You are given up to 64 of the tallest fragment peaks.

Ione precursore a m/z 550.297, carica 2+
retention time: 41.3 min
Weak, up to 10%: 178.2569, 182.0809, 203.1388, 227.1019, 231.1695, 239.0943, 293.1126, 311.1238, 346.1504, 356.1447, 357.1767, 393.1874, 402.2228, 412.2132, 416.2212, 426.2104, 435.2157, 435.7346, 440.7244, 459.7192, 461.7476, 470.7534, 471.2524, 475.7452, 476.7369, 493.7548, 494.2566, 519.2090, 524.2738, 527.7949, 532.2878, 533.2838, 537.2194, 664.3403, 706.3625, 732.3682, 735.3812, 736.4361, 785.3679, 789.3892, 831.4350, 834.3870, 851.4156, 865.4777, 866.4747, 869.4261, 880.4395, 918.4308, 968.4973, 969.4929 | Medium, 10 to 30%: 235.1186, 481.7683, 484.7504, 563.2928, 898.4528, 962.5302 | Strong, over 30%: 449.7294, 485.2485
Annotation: 231.1695 -> y(2) +VL | 736.4361 -> y(6) | 865.4777 -> y(7) +E | 962.5302 -> y(8) +P | 481.7683 -> y(8)++ | 235.1186 -> b(2) +HP | 706.3625 -> b(6) | 869.4261 -> b(7) +Y | 435.2157 -> b(7)++ | 968.4973 -> b(8) +V | 484.7504 -> b(8)++ | 346.1504 -> b(3)-H2O | 851.4156 -> b(7)-H2O | 426.2104 -> b(7)-H2O++ | 475.7452 -> b(8)-H2O++ | 732.3682 -> int PERVSY
Rank 1: HPERVSYVL
Assignment confidence: near certain, 99%
Mods: none
Elemental formula: C50H78N14O14
Theoretical neutral mass: 1098.5822 Da
Matched intensity: 32%
Cleavages seen: 6 of 8
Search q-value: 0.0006
Residues the ladder does not order: R4-S6
Likely also present: HPSLQPEEY/2 at m/z 550.25, with 182.0809 -> y(1) | 311.1238 -> y(2) | 537.2194 -> y(4) | 563.2928 -> b(5) | 789.3892 -> b(7) | 918.4308 -> b(8)

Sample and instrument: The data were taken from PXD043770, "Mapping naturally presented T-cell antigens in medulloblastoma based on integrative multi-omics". This one is from Homo sapiens. The sample: material: brain tumor tissue; clinical group: medulloblastoma; extract: HLA class I immunoprecipitation (W6/32). Protease: none. The instrument was Orbitrap Fusion Lumos, and the fragmentation method was CID.